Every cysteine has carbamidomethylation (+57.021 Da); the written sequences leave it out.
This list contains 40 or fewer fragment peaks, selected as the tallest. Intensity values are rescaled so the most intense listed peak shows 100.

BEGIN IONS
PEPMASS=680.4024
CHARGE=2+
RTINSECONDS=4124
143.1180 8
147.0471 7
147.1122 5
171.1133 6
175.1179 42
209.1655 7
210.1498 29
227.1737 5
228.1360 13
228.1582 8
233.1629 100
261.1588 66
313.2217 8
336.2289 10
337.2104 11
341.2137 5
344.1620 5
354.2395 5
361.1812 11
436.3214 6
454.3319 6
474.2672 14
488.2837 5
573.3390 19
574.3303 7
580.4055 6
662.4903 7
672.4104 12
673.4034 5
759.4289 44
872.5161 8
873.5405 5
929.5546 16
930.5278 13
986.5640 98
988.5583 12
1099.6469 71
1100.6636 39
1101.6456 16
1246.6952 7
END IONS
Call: IFLGGLSVVLADR
Reliability: 99%
Runners-up: none
Modifications: none; Molecular formula: C63H106N16O17; Calculated monoisotopic mass: 1358.7922 Da; Precursor error: -1.4 ppm; Matched intensity: 69%; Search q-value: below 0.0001; Protein match: Mucin-6 (MUC6, Q6W4X9); Residues: 930-942; Species: Homo sapiens; Stretches of unproven order: A11-D12
Peak assignments: y1 175.1179 | y3 361.1812 | y4 474.2672 | y5 573.3390 | y6 672.4104 | y7 759.4289 | y8 872.5161 | y9 929.5546 | y10 986.5640 | y11 1099.6469 | y12 1246.6952 | b2 261.1588 | b5 488.2837 | y3-NH3 344.1620 | a2 233.1629 | int. LG-CO 143.1180 | int. LG 171.1133

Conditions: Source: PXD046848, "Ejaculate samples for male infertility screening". Sample: Homo sapiens. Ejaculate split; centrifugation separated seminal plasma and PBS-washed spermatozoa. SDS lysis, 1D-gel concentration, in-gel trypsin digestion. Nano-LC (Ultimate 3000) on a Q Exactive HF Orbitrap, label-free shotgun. The sample: material: spermatozoa; clinical group: healthy normozoospermic fertile. The proteins had been digested by trypsin. Data were collected on Q Exactive HF.